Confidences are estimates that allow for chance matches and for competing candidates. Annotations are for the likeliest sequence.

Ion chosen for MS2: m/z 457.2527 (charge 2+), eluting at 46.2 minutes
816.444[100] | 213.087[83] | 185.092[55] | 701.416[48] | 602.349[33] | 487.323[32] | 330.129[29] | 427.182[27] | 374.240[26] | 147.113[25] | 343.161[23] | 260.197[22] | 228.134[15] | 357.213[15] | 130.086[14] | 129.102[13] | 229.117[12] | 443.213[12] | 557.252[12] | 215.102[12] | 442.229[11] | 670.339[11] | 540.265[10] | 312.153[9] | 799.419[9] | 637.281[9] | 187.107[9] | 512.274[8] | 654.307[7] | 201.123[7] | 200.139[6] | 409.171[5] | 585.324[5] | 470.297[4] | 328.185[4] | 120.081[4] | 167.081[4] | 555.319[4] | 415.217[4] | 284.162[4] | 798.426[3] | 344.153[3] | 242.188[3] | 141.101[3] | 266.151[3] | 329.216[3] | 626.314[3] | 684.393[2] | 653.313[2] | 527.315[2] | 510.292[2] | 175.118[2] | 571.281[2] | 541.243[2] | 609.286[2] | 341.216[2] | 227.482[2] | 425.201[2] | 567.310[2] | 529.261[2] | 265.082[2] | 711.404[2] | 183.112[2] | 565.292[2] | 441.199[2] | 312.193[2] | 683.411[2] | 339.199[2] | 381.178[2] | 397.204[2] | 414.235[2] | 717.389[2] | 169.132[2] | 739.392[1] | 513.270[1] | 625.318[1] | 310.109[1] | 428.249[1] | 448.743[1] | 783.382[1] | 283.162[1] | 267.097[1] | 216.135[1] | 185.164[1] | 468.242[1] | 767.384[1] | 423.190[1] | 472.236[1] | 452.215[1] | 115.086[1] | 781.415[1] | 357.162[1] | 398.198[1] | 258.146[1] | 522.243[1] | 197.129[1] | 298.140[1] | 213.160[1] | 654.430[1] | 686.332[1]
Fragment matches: y(1) +K (147.113) | y(2) +L (260.197) | y(3) +N (374.240) | y(4) +L (487.323) | y(5) +D (602.349) | y(6) +V (701.416) | y(7) +D (816.444) | b(2) +PD (213.087) | b(3) +V (312.153) | b(4) +D (427.182) | b(5) +L (540.265) | b(6) +N (654.307) | b(7) +L (767.384) | y(1)-H2O (129.102) | y(1)-NH3 (130.086) | y(2)-H2O (242.188) | y(3)-NH3 (357.213) | y(4)-NH3 (470.297) | y(5)-NH3 (585.324) | y(6)-H2O (683.411) | y(6)-NH3 (684.393) | y(7)-H2O (798.426) | y(7)-NH3 (799.419) | b(4)-H2O (409.171) | b(6)-NH3 (637.281) | a(2) (185.092) | a(3) (284.162) | a(5) (512.274) | a(6) (626.314) | a(7) (739.392) | precursor-NH3(2+) (448.743) | DV-CO internal (187.107) | LN-CO internal (200.139) | DL-CO internal (201.123) | DV internal (215.102) | LN internal (228.134) | DL internal (229.117) | VDL internal (328.185) | DVD internal (330.129) | LNL internal (341.216) | DLN internal (343.161) | VDLN internal (442.229) | DVDL internal (443.213)
First choice: PDVDLNLK 0.99
Formula: C40H68N10O14 | Theoretical neutral mass: 912.4916 Da | Cleavages seen: 7 of 7 | Observed mass: 912.491 Da | Termini: one end was not made by the enzyme | Residues the ladder does not order: none

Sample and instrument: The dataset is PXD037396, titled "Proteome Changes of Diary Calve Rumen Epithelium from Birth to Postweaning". The sample is from Bos taurus. Experimental condition: strain: Holstein; material: rumen epithelium. Proteolysis was carried out with trypsin. The fragmentation method was HCD, and the measurements were made on Q Exactive HF.